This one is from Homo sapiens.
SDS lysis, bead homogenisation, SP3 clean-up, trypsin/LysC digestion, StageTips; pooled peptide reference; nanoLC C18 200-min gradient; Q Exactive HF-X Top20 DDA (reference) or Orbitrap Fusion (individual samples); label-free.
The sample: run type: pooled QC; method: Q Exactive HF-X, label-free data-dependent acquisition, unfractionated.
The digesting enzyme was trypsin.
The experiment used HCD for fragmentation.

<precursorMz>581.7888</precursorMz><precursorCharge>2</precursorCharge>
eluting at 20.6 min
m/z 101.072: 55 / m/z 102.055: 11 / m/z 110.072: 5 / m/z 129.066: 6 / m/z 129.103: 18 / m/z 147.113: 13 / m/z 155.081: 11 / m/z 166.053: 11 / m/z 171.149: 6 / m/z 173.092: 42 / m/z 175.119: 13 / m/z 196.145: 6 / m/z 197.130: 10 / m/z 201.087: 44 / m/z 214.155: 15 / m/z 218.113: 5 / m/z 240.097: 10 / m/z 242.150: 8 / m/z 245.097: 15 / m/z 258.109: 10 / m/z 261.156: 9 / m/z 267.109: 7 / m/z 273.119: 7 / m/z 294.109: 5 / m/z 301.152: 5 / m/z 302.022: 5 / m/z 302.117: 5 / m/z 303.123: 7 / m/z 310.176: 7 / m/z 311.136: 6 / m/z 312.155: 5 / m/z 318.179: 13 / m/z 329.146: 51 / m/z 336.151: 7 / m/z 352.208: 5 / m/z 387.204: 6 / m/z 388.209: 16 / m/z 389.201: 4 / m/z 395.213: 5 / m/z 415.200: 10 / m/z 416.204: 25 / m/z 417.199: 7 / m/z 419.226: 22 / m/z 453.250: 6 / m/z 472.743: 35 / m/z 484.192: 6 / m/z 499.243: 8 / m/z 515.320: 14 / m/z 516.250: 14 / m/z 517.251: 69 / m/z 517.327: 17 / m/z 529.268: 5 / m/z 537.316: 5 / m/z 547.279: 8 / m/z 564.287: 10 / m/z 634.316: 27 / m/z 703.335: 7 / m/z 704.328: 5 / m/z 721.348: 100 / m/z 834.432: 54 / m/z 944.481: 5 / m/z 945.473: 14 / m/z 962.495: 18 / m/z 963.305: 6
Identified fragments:
721.348  y7
101.072  Q immonium
834.432  y8
329.146  b3
201.087  b2
173.092  a2
472.743  y9-H2O^2+
634.316  y6
419.226  y4
129.103  y1-H2O
962.495  y9
214.155  int QI-CO
945.473  y9-NH3
318.179  y3
147.113  y1
102.055  E immonium
258.109  int EQ
240.097  int EQ-H2O
261.156  y2
242.150  int QI
547.279  y5
703.335  y7-H2O
273.119  int TGN
311.136  b3-H2O
301.152  a3
704.328  y7-NH3
944.481  y9-H2O
Leading candidate: AEQISSQTGNK - very strong
Mods: none | Share of listed intensity explained: 62% | Backbone bonds with an ion: 9 of 10 | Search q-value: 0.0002 | Species: Homo sapiens | Order taken from the database: A1-E2